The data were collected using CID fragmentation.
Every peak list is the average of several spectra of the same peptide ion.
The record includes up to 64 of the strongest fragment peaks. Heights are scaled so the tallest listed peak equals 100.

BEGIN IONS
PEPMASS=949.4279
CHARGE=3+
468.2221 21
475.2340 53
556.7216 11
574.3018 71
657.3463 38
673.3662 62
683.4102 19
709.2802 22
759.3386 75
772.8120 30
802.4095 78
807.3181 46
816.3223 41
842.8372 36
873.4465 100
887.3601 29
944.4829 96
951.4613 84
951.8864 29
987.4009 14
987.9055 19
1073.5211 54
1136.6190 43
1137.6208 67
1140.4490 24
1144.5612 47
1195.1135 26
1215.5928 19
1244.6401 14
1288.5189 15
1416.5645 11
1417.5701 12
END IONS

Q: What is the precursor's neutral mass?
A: 2845.262 Da, obtained as 3 × (m/z − 1.00728).

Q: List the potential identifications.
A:
#1 AYEVFHDDYFEQSAAEAAEVVWNR (prob. 0.99)

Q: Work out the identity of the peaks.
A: 475.2340 y(3); 574.3018 y(4); 673.3662 y(5); 802.4095 y(6); 873.4465 y(7); 944.4829 y(8); 1073.5211 y(9); 1144.5612 y(10); 1215.5928 y(11); 1140.4490 b(9); 1416.5645 b(11); 772.8120 b(12)^2; 816.3223 b(13)^2; 887.3601 b(15)^2; 951.8864 b(16)^2; 987.4009 b(17)^2; 807.3181 b(13)-18^2; 842.8372 b(14)-18^2; 987.9055 b(17)^2 M+1; 1417.5701 b(11) M+1